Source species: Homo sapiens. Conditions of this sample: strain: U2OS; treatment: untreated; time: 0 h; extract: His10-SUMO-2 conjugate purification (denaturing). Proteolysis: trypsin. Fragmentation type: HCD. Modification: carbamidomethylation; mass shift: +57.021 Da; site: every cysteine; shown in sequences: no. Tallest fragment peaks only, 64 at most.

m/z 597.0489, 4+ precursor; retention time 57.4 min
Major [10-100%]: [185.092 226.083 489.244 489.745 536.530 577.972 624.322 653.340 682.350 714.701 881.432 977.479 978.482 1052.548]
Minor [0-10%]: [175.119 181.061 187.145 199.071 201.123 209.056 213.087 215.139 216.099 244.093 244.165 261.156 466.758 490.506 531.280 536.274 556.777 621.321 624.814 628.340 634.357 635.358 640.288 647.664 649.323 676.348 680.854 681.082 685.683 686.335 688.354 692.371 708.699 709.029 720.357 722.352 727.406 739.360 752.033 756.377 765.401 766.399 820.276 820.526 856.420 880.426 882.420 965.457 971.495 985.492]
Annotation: y1 (175.12) | internal-PS (185.09) | internal-TL-CO (187.15) | internal-TL (215.14) | a2 (216.10) | b2-H2O (226.08) | b2 (244.09) | y7 2+ (466.76) | y8 2+ (531.28) | y17 4+ (536.27) | y17 4+ iso1 (536.53) | y13 3+ (577.97) | y9 2+ (624.32) | y15 3+ (653.34) | y16 3+ (682.35) | y5-NH3 (688.35) | y17 3+ (714.70)
Potential peptides:
  ENPSPENRTLWENLCTIRR [0.99]
Modified residues: only the fixed ones
Molecular formula: C100H161N33O33S
Bonds covered: 8 of 18
Protein's organism: Homo sapiens